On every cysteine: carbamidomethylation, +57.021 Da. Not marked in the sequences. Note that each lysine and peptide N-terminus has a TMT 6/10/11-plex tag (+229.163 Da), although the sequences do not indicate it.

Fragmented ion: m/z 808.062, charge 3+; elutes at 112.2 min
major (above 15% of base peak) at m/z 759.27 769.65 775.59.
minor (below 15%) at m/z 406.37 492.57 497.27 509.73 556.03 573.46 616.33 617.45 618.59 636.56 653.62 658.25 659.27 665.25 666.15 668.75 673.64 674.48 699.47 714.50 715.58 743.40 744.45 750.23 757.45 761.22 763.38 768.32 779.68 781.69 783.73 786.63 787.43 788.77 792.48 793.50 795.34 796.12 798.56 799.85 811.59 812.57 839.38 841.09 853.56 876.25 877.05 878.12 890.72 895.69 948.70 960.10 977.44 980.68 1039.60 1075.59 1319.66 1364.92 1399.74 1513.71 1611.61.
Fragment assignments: 617.45 [y4], 714.50 [y5 +P], 811.59 [y6 +P], 406.37 [y6^2], 674.48 [y11^2], 573.46 [b3 +DLD], 699.47 [b5-H3PO4], 1319.66 [b10-H3PO4], 1399.74 [b10-H2O], 1513.71 [b12-H3PO4], 757.45 [b12-H3PO4^2], 775.59 [precursor-H3PO4^3], 618.59 [y4 isotope], 715.58 [y5 isotope]
Likeliest peptide: DLDGS(ph)YDQLTGHPPGPSK, 95%
Modified residues: phosphorylation on S5 | Formula: C97[13C]8H163N24[15N]2O37P | Monoisotopic mass: 2421.1619 Da | From protein: A-type potassium channel modulatory protein KCNIP2 (Kcnip2, Q9JJ69) | Species: Mus musculus | Observed mass: 2421.164 Da

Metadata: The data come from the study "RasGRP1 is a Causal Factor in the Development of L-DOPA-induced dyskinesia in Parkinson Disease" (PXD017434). Sampled organism(s): Mus musculus. Sample details: material: striatum; treatment: L-DOPA; extract: phosphopeptide enrichment (Fe-NTA). The digestion used trypsin. For these measurements the instrument was Orbitrap Fusion and fragmentation was done by CID. The fragment scans are low resolution (about ±0.5 m/z).